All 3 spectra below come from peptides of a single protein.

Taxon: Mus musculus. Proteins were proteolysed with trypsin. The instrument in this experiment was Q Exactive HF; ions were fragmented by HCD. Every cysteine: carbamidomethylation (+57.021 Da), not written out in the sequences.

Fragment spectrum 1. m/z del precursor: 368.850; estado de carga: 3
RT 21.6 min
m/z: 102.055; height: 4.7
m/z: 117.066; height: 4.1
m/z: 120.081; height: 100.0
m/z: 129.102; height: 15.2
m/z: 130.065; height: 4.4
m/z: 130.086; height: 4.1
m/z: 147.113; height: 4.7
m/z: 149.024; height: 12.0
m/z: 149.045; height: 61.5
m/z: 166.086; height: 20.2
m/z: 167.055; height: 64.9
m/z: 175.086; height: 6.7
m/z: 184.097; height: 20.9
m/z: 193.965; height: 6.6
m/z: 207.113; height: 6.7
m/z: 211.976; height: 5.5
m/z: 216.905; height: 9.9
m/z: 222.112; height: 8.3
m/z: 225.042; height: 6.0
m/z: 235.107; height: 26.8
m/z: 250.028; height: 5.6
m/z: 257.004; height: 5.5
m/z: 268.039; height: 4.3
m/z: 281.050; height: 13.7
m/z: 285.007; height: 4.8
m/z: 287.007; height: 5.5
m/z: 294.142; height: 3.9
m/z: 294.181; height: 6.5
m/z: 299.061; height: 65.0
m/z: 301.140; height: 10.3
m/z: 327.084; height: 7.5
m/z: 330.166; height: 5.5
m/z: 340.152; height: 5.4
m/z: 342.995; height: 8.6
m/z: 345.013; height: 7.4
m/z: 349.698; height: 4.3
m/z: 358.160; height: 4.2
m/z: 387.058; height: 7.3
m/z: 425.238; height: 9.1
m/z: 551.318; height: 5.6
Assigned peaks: 147.113 is y1+ +K | 294.181 is y2+ +F | 551.318 is y4+ +EK | 349.698 is y5++ +F | 129.102 is y1-H2O+ | 130.086 is y1-NH3+ | 235.107 is a2+ | 102.055 is Imm-E | 120.081 is Imm-F
Rank 1: DFGSFEKFK (98%)

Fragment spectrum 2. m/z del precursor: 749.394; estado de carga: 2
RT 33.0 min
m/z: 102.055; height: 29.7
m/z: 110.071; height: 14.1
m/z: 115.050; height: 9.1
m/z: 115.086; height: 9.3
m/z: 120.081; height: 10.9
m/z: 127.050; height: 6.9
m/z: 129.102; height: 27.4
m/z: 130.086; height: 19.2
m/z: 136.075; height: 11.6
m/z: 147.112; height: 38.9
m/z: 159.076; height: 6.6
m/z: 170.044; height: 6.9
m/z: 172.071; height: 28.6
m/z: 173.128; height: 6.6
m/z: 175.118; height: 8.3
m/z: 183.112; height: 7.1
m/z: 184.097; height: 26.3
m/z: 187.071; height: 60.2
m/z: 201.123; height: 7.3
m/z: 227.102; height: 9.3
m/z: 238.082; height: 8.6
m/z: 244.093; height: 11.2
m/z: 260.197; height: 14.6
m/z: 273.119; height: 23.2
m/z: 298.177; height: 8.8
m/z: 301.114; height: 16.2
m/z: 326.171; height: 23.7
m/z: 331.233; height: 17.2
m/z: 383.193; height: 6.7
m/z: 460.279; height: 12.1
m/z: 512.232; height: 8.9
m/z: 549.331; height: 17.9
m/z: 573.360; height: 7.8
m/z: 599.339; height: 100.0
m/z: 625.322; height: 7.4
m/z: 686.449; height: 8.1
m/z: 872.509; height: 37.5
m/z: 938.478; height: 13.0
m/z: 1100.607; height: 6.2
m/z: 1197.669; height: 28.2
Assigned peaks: 147.112 is y1+ +K | 260.197 is y2+ +I | 331.233 is y3+ +A | 460.279 is y4+ +E | 573.360 is y5+ +L | 686.449 is y6+ +L | 872.509 is y8+ +GE | 1197.669 is y10+ +PK[Succinyl] | 599.339 is y10++ | 115.050 is b2+ +GG | 172.071 is b3+ +G | 301.114 is b4+ +E | 129.102 is y1-H2O+ | 130.086 is y1-NH3+ | 273.119 is a4+ | 159.076 is int. GE-CO | 187.071 is int. GE | 227.102 is int. EP | 244.093 is int. GGE | 298.177 is int. PK[Succinyl]-CO | 326.171 is int. PK[Succinyl] | 383.193 is int. PK[Succinyl]G | 512.232 is int. GEPK[Succinyl] | 625.322 is int. PK[Succinyl]GEL | 102.055 is Imm-E
Rank 1: GGGEPK[Succinyl]GELLEAIK (99%)

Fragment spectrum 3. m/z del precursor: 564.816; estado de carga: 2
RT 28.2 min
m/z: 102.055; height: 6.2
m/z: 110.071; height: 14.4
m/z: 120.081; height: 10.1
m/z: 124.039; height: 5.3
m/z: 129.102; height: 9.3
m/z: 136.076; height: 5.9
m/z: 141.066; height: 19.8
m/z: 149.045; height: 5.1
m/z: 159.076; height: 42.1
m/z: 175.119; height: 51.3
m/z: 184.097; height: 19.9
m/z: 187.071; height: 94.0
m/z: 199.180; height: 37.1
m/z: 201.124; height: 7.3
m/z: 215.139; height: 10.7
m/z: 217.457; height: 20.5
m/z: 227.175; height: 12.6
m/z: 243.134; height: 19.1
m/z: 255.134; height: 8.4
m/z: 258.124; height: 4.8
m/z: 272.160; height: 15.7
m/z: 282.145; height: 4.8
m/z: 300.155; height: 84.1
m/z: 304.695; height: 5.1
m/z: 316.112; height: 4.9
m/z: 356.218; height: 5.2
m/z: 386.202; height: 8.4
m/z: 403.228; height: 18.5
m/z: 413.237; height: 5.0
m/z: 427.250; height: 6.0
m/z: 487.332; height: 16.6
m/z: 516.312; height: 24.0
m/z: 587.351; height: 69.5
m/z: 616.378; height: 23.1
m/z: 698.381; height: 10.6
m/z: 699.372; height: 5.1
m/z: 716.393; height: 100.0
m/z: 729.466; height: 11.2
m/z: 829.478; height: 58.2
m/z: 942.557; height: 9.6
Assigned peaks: 175.119 is y1+ +R | 403.228 is y2+ +K[Succinyl] | 516.312 is y3+ +I | 587.351 is y4+ +A | 716.393 is y5+ +E | 829.478 is y6+ +L | 942.557 is y7+ +L | 187.071 is b2+ +GE | 300.155 is b3+ +L | 413.237 is b4+ +L | 386.202 is y2-NH3+ | 698.381 is y5-H2O+ | 699.372 is y5-NH3+ | 282.145 is b3-H2O+ | 159.076 is a2+ | 272.160 is a3+ | 199.180 is int. LL-CO | 215.139 is int. EL-CO | 227.175 is int. LL | 243.134 is int. EL | 356.218 is int. ELL | 102.055 is Imm-E
Rank 1: GELLEAIK[Succinyl]R (99%)

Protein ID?
Superoxide dismutase [Mn], mitochondrial (Sod2, P09671).

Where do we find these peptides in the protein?
GGGEPKGELLEAIK (109-122), GELLEAIKR (115-123), DFGSFEKFK (124-132).

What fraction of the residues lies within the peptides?
Out of 222 residues, 24; that is 11%.